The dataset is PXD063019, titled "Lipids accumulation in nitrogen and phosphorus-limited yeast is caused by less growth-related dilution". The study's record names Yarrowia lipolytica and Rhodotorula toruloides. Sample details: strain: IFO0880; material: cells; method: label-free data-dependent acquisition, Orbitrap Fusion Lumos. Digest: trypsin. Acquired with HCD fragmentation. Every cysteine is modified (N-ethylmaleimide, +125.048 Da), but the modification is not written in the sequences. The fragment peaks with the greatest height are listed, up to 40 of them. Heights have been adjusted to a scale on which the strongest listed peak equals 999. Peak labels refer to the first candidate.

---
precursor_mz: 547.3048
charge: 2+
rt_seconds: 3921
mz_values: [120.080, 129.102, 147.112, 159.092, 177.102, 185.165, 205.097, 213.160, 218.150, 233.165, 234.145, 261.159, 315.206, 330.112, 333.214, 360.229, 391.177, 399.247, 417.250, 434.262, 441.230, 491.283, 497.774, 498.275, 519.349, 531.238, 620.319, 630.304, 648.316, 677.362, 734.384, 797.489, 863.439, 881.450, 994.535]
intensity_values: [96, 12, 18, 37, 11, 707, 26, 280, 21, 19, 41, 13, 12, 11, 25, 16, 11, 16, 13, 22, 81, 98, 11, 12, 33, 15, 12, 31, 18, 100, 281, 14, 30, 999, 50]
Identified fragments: {"147.112": "y1", "234.145": "y2", "333.214": "y3", "434.262": "y4", "491.283": "y5", "677.362": "y6", "734.384": "y7", "881.450": "y8", "441.230": "y8^2+", "994.535": "y9", "497.774": "y9^2+", "213.160": "b2", "360.229": "b3", "417.250": "b4", "129.102": "y1-H2O", "315.206": "y3-H2O", "863.439": "y8-H2O", "185.165": "a2", "177.102": "int FG-CO", "205.097": "int FG", "233.165": "int IF-CO", "261.159": "int IF", "391.177": "int FGW", "120.080": "immonium F", "159.092": "immonium W", "498.275": "y9^2+ isotope"}
Best hit: VIFGWGTVSK
Conf.: 0.99
Theoretical neutral mass: 1092.5968 Da | Precursor mass error: -1.6 ppm | Intensity explained: 95% | Bond coverage: 9 of 9 | Measured neutral mass: 1092.595 Da | Order taken from the database: none